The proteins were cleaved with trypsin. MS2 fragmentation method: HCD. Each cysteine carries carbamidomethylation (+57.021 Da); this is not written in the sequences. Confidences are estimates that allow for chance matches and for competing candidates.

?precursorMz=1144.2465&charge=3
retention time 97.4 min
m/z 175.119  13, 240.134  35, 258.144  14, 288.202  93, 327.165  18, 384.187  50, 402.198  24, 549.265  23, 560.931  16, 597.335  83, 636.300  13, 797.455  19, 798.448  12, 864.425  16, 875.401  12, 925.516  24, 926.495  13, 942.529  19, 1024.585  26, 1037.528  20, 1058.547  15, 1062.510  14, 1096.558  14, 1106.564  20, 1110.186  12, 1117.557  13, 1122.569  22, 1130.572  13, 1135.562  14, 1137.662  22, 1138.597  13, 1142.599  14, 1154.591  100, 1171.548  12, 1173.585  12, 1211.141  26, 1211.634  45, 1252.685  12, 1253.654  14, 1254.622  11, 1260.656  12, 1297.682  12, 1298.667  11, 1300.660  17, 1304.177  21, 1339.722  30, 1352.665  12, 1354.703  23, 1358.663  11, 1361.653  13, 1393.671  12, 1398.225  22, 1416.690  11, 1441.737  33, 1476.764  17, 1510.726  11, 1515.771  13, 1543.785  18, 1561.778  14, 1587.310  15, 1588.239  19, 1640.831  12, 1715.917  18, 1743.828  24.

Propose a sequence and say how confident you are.
[Carbamyl]-TLSGFSSTSVLPHTGYIYHSDIVQSLPPDLR (0.99)

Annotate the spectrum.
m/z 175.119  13 y1, 240.134  35 b2-H2O, 258.144  14 b2, 288.202  93 y2, 327.165  18 b3-H2O, 384.187  50 b4-H2O, 402.198  24 b4, 549.265  23 b5, 560.931  16 n/a, 597.335  83 y5, 636.300  13 b6, 797.455  19 y7, 798.448  12 n/a, 864.425  16 n/a, 875.401  12 n/a, 925.516  24 y8, 926.495  13 n/a, 942.529  19 n/a, 1024.585  26 y9, 1037.528  20 y18++, 1058.547  15 n/a, 1062.510  14 n/a, 1096.558  14 n/a, 1106.564  20 n/a, 1110.186  12 n/a, 1117.557  13 n/a, 1122.569  22 n/a, 1130.572  13 n/a, 1135.562  14 n/a, 1137.662  22 y10, 1138.597  13 n/a, 1142.599  14 n/a, 1154.591  100 y20++, 1171.548  12 n/a, 1173.585  12 n/a, 1211.141  26 y21++, 1211.634  45 y21++ isotope, 1252.685  12 y11, 1253.654  14 n/a, 1254.622  11 n/a, 1260.656  12 y22++, 1297.682  12 n/a, 1298.667  11 n/a, 1300.660  17 n/a, 1304.177  21 y23++, 1339.722  30 y12, 1352.665  12 b25-NH3++, 1354.703  23 y24++, 1358.663  11 n/a, 1361.653  13 n/a, 1393.671  12 n/a, 1398.225  22 y25++, 1416.690  11 n/a, 1441.737  33 y26++, 1476.764  17 y13, 1510.726  11 n/a, 1515.771  13 n/a, 1543.785  18 y28++, 1561.778  14 n/a, 1587.310  15 y29++, 1588.239  19 n/a, 1640.831  12 n/a, 1715.917  18 n/a, 1743.828  24 n/a.

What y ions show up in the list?
y1, y2, y5, y7, y8, y9, y10, y11, y12, y13, y18, y20, y21, y22, y23, y24, y25, y26, y28 and y29.

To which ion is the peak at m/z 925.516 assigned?
For m/z 925.516, the assignment is y8: the last 8 residues (QSLPPDLR), charge 1+.

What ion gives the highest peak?
m/z 1154.591 is labelled y20++, which refers to the last 20 residues (PHTGYIYHSDIVQSLPPDLR), charge 2+.

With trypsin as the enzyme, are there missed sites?
Missed sites: 0.